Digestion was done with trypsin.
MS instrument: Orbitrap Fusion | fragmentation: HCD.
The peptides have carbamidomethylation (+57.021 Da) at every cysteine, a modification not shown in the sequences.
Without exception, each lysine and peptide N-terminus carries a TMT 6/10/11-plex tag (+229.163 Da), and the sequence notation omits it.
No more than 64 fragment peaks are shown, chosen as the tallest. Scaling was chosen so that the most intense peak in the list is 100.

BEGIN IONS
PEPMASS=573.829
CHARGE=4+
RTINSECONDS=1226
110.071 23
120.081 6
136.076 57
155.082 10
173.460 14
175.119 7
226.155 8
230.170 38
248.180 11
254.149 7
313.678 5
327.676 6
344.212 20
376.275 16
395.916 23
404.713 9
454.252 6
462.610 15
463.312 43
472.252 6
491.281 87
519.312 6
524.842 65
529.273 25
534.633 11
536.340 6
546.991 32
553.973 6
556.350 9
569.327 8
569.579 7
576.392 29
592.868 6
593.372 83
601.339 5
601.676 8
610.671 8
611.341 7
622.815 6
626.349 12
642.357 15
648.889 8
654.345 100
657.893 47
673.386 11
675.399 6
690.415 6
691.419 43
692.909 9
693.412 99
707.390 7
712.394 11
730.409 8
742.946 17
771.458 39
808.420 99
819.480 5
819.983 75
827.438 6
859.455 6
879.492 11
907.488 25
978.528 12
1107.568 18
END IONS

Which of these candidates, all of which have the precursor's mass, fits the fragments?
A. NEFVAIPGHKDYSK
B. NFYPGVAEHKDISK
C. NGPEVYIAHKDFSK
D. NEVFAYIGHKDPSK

Answer: B
Count the b and y ions that match: 4 for A, 25 for B, 4 for C and 5 for D.

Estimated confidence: 0.99
Peak assignments: 110.07 immonium H | 120.08 immonium F | 136.08 immonium Y | 155.08 internal PG | 230.17 tag ion | 254.15 internal PGV | 344.21 b1 | 376.28 y1 | 395.92 y6³⁺ | 462.61 y8³⁺ | 463.31 y2 | 491.28 b2 | 524.84 y5²⁺ | 534.63 b10³⁺ | 546.99 y11³⁺ | 569.33 prec-H2O⁴⁺ | 569.58 prec-H2O⁴⁺ 13C | 576.39 y3 | 593.37 y6²⁺ | 601.34 y12³⁺ | 601.68 y12³⁺ 13C | 610.67 b12³⁺ | 622.82 b9²⁺ | 626.35 a3 | 648.89 y7-H2O²⁺ | 654.35 b3 | 657.89 y7²⁺ | 691.42 y4 | 693.41 y8²⁺ | 742.95 y9²⁺ | 771.46 y10²⁺ | 808.42 b5 | 819.98 y11²⁺ | 879.49 a6 | 907.49 b6 | 978.53 b7 | 1107.57 b8